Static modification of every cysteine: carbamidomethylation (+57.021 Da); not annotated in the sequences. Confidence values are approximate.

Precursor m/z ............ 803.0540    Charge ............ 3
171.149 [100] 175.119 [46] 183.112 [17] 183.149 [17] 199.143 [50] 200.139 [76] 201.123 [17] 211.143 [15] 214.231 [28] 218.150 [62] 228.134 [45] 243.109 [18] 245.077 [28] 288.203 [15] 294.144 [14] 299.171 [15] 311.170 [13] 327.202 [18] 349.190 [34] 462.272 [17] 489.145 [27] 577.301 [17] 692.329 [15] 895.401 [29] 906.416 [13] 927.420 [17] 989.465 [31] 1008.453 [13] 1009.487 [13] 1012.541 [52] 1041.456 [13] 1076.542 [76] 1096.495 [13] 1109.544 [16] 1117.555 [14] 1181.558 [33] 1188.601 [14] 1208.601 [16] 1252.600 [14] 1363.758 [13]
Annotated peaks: 218.150 (y2) | 349.190 (y3) | 462.272 (y4) | 577.301 (y5) | 692.329 (y6) | 906.416 (y8) | 1181.558 (y10) | 1252.600 (y11) | 927.420 (y16++) | 199.143 (b2) | 327.202 (b3) | 200.139 (y2-H2O) | 201.123 (y2-NH3) | 989.465 (y9-CH4SO) | 1117.555 (y10-CH4SO) | 1096.495 (y19-NH3++) | 171.149 (a2) | 489.145 (int(DEED))
Possible sequences:
1. VVQNIDEEDLAKM(ox)DVDDIMAK [very strong, 99%]
Modifications: oxidation on M13
Elemental formula: C100H167N25O39S2
Monoisotopic mass: 2406.1294 Da
Share of listed intensity explained: 52%
Bond coverage: 11 of 20
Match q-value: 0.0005
Protein: Eukaryotic translation initiation factor 3 subunit A (DPMN_164992, A0A9D4EW33)
Position in protein: 655-675
Organism: Dreissena polymorpha
Precursor neutral mass: 2406.140 Da
Order taken from the database: N4-I5, D6-L10, K12-M13, D14-V15, A20-K21

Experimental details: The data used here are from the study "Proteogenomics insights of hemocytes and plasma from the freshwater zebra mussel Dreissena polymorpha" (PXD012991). Biological source: Dreissena polymorpha. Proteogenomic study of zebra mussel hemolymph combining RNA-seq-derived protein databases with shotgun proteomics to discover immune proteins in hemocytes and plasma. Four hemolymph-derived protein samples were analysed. Peptides were produced with trypsin as the protease. These spectra were measured on Q Exactive.